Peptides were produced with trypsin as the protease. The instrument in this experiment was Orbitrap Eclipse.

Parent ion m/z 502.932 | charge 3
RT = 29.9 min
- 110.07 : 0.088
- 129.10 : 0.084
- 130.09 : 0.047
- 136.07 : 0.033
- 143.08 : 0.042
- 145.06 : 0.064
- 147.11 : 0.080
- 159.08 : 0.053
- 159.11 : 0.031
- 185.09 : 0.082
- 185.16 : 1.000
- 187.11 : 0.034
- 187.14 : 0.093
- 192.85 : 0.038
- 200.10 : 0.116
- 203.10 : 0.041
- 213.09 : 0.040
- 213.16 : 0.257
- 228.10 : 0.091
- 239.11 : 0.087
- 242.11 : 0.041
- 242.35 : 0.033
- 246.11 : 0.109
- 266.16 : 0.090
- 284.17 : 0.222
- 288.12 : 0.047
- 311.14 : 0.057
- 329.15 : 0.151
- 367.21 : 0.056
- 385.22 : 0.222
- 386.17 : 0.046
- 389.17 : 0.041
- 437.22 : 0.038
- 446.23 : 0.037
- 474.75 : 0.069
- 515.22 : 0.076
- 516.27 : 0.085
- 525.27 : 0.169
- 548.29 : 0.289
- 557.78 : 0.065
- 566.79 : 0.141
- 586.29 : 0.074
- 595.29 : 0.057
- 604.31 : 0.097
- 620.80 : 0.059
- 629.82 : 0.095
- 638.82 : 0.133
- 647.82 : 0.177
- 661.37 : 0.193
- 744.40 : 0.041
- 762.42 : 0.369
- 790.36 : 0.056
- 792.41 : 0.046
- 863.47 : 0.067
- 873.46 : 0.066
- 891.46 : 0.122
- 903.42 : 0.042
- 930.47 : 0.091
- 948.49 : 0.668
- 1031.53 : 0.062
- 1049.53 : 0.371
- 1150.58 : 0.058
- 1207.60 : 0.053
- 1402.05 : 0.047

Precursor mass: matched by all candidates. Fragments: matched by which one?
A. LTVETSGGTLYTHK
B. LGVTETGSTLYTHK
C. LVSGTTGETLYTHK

LVSGTTGETLYTHK, labeled C. Matched b and y ions by option: 6 for A, 6 for B and 17 for C.

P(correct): 99%
Fragment matches:
  185.16 a2
  948.49 y8
  1049.53 y9
  762.42 y6
  548.29 y4
  213.16 b2
  284.17 y2
  385.22 y3
  661.37 y5
  647.82 y12++
  525.27 y9++
  566.79 y10-H2O++
  638.82 y12-H2O++
  891.46 y7
  246.11 int. SGT
  604.31 y11++
  228.10 int. SGT-H2O
  930.47 y8-H2O
  266.16 y2-H2O
  110.07 immonium H
  239.11 int. TH
  516.27 y9-H2O++
  129.10 y1-H2O
  147.11 y1
  474.75 y8++
  873.46 y7-H2O
  145.06 int. SG
  1150.58 y10
  1207.60 y11
  159.08 int. GT
  130.09 y1-NH3
  288.12 int. TGE
  389.17 int. TTGE
  744.40 y6-H2O
  446.23 y7++
  187.11 int. VS
  136.07 immonium Y
  159.11 int. VS-CO